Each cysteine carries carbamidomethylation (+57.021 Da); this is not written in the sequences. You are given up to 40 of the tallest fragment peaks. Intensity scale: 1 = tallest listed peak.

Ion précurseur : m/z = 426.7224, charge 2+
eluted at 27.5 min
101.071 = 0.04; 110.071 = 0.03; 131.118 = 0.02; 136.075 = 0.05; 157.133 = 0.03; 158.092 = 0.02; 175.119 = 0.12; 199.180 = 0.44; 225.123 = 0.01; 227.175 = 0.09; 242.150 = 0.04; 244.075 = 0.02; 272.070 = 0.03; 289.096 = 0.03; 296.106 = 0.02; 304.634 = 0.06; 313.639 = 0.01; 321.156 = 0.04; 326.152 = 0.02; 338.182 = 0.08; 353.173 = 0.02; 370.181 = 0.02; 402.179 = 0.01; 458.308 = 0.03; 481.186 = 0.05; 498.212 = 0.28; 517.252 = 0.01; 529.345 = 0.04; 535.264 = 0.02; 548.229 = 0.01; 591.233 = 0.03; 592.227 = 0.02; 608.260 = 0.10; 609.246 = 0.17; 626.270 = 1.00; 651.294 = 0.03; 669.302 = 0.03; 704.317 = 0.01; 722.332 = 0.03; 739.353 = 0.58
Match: LIAGYCR
Certainty: 80%
Next best: LIAGCYR, probability 10%
Fragment assignments, taking the likeliest candidate:
101.071 = 0.04 none; 110.071 = 0.03 none; 131.118 = 0.02 none; 136.075 = 0.05 Imm-Y; 157.133 = 0.03 none; 158.092 = 0.02 y1-NH3; 175.119 = 0.12 y1; 199.180 = 0.44 a2; 225.123 = 0.01 none; 227.175 = 0.09 b2; 242.150 = 0.04 internal IAG; 244.075 = 0.02 none; 272.070 = 0.03 none; 289.096 = 0.03 none; 296.106 = 0.02 none; 304.634 = 0.06 none; 313.639 = 0.01 y5 2+; 321.156 = 0.04 none; 326.152 = 0.02 none; 338.182 = 0.08 none; 353.173 = 0.02 none; 370.181 = 0.02 y6 2+; 402.179 = 0.01 none; 458.308 = 0.03 none; 481.186 = 0.05 y3-NH3; 498.212 = 0.28 y3; 517.252 = 0.01 none; 529.345 = 0.04 none; 535.264 = 0.02 none; 548.229 = 0.01 none; 591.233 = 0.03 none; 592.227 = 0.02 none; 608.260 = 0.10 none; 609.246 = 0.17 y5-NH3; 626.270 = 1.00 y5; 651.294 = 0.03 none; 669.302 = 0.03 none; 704.317 = 0.01 none; 722.332 = 0.03 y6-NH3; 739.353 = 0.58 y6

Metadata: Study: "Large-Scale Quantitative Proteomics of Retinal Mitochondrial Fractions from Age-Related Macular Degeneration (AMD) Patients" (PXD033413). Species of origin: Homo sapiens. The enzyme used for digestion was trypsin. Acquired on Orbitrap Fusion Lumos.